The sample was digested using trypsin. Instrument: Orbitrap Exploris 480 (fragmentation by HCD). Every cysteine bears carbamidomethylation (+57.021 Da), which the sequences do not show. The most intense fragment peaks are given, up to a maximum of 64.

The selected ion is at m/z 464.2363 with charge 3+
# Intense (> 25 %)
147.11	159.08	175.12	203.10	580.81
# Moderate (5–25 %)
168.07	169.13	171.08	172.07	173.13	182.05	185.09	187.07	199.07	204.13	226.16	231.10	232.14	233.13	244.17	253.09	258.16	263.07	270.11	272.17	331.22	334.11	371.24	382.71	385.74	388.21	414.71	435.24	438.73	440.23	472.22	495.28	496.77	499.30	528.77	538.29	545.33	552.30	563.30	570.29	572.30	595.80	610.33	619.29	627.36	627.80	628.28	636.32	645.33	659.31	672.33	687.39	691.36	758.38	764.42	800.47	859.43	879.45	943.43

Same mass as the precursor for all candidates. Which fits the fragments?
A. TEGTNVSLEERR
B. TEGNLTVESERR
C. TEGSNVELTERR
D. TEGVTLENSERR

Final answer: B, TEGNLTVESERR. In terms of matched b and y ions, the counts are 6 for A, 9 for B, 6 for C and 6 for D.

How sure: almost certain, 99%
Peak annotations: 175.12 y1, 331.22 y2, 388.21 y6 2+, 438.73 y7 2+, 495.28 y8 2+, 552.30 y9 2+, 580.81 y10 2+, 645.33 y11 2+, 231.10 b2, 659.31 y5-NH3, 758.38 y6-NH3, 859.43 y7-NH3, 572.30 y10-NH3 2+, 636.32 y11-H2O 2+, 270.11 b3-H2O, 203.10 a2
Probably mixed in: ADM(ox)IDHQQLM(ox)R [z=3] - 187.07 b2, 334.11 b3, 435.24 y3, 563.30 y4, 691.36 y5